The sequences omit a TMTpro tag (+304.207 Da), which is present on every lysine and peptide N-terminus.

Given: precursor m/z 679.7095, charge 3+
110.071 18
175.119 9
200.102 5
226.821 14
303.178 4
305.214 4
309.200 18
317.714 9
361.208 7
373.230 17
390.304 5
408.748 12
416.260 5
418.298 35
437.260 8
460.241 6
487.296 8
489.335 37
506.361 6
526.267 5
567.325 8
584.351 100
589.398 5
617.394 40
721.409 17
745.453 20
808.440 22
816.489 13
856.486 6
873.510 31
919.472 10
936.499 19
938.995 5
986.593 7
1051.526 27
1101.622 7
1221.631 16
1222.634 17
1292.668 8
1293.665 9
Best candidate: LAQQAGIDQSHPALQR, probability 99%
Modified residues: only the fixed ones
Error: -1.0 ppm
Explained intensity: 86%
Bonds covered: 15 of 15
Residues the ladder does not order: none
Annotated peaks:
* 110.07 = imm(H)
* 175.12 = y1
* 200.10 = internal-AQ
* 303.18 = y2
* 305.21 = whole tag
* 361.21 = y6^2
* 390.30 = a1
* 416.26 = y3
* 418.30 = b1
* 460.24 = y8-NH3^2
* 487.30 = y4
* 489.34 = b2
* 526.27 = y9^2
* 567.33 = y5-NH3
* 584.35 = y5
* 589.40 = a3
* 617.39 = b3
* 721.41 = y6
* 745.45 = b4
* 808.44 = y7
* 816.49 = b5
* 856.49 = b6-NH3
* 873.51 = b6
* 919.47 = y8-NH3
* 936.50 = y8
* 986.59 = b7
* 1051.53 = y9
* 1101.62 = b8
* 1221.63 = y11
* 1222.63 = y11 iso1
* 1292.67 = y12
* 1293.67 = y12 iso1

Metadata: Cleaved with trypsin. The experiment used Orbitrap Fusion Lumos as its mass spectrometer.